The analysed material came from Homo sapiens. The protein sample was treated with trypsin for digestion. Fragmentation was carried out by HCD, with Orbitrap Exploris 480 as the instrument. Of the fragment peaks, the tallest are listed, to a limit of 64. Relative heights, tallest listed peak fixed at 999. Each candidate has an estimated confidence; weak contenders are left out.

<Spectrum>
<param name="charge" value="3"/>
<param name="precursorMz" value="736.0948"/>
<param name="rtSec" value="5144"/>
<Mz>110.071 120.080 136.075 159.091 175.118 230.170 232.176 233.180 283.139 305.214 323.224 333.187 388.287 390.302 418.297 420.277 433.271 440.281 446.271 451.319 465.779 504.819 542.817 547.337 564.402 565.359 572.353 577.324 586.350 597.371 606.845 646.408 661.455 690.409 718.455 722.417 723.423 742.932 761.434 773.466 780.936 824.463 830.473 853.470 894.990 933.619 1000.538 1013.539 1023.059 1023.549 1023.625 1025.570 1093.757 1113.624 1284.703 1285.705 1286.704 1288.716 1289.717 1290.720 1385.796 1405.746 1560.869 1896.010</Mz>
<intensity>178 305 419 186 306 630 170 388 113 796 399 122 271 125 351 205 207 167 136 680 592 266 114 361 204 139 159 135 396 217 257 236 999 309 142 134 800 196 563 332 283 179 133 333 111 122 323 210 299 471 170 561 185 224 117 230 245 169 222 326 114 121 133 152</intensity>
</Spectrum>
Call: (tmtpro)-LEVN(deam)K(tmtpro)YQYLLTGR (confidence 99%)
Modified residues: a TMTpro tag on the N-terminus, deamidation on N4 and a TMTpro tag on K5; Formula: C89[13C]14H166N20[15N]4O28; Precursor error: -1.3 ppm; Intensity explained: 32%; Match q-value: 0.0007; Species: Homo sapiens; Order not shown by the fragments: Y6-Q7, T11-G12
Annotation: 136.08 = imm Y, 175.12 = y1+, 305.21 = tag ion, 333.19 = y3+, 390.30 = a1+, 418.30 = b1+, 446.27 = y4+, 547.34 = b2+, 597.37 = b5++, 646.41 = b3+, 722.42 = y6+, 723.42 = y9++, 742.93 = b7++, 761.43 = b4+, 780.94 = y10++, 824.46 = b8++, 830.47 = y11++, 894.99 = y12++, 1013.54 = y8+, 1560.87 = y10+